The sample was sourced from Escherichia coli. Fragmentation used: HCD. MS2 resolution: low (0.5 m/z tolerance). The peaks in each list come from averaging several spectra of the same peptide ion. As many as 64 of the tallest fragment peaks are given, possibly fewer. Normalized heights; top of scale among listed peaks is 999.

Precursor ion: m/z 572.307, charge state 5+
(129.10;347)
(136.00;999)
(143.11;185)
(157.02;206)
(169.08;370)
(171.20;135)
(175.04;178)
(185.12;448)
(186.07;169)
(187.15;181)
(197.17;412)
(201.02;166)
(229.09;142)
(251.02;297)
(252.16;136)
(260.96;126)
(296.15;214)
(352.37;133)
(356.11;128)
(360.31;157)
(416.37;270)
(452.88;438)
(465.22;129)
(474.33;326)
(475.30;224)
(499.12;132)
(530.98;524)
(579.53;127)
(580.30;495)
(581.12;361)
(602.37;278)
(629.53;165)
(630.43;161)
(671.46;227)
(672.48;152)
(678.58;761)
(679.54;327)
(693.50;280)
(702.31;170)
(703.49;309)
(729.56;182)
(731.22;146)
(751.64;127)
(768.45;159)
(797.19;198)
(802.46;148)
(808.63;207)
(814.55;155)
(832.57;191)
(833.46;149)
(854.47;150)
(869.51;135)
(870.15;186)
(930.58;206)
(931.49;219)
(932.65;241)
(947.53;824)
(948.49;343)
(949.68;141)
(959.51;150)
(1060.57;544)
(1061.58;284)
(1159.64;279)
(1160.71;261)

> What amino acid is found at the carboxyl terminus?
The residue is arginine (R).

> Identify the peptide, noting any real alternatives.
AAYSSGKPAIGVGAGNTPVVIDETADIKR
How sure: very high, 99%

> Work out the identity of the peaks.
imm. Y at 136.00, b2 at 143.11, y1 at 175.04, b4++ at 197.17, y6++ at 352.37, y3 at 416.37, y9++ at 530.98, b13++ or y10++ at 580.30, y5 at 602.37, y12++ at 678.58, y6 at 703.49, y15++ or y7-H2O at 814.55, y7 at 832.57, y17-H2O++ at 869.51, y8 at 947.53, y8 isotope at 948.49, y9 at 1060.57, y9 isotope at 1061.58, y10 or b13 at 1159.64

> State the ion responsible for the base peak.
The ion at m/z 136.00 is imm. Y, corresponding to the immonium ion of tyrosine.

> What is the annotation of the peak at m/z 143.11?
The m/z 143.11 peak is b2, meaning the first 2 residues (AA), charge 1+.

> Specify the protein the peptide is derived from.
Bifunctional aldehyde-alcohol dehydrogenase AdhE (adhE, P0A9Q7), residues 201 to 229.